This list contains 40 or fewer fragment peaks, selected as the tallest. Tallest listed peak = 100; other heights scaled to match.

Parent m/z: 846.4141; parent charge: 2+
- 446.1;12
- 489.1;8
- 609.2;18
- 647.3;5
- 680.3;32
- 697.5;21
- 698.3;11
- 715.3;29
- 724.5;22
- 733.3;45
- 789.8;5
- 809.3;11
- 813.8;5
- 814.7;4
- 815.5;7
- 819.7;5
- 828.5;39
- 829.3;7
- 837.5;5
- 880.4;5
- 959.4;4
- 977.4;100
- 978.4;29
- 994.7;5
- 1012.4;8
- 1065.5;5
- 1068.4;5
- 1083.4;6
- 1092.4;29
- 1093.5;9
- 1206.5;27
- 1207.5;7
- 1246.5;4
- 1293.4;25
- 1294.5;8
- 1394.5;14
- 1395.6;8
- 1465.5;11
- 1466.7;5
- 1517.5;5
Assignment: IIATSNDPAEAYEAAR, almost certain, 99%
Calculated mass: 1690.8162 Da
Bond coverage: 13 of 15
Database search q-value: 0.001
Neutral mass: 1690.814 Da
Peak identities:
y4: 446.1
y9^2: 489.1
y5: 609.2
y12^2: 647.3
y6: 680.3
b7-NH3: 698.3
b7: 715.3
y14-H2O^2: 724.5
y14^2: 733.3
y15^2: 789.8
y7: 809.3
parent-H2O^2: 837.5
y8: 880.4
y9-H2O: 959.4
y9: 977.4
y9+i: 978.4
b10: 1012.4
b11-H2O: 1065.5
b11: 1083.4
y10: 1092.4
y10+i: 1093.5
y11: 1206.5
y11+i: 1207.5
b12: 1246.5
y12: 1293.4
y12+i: 1294.5
y13: 1394.5
y13+i: 1395.6
y14: 1465.5
y14+i: 1466.7
b15: 1517.5

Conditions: The peptides result from digestion with trypsin. Instrument: LTQ Orbitrap Velos (fragmentation by CID). Fragment m/z values are accurate only to about 0.5.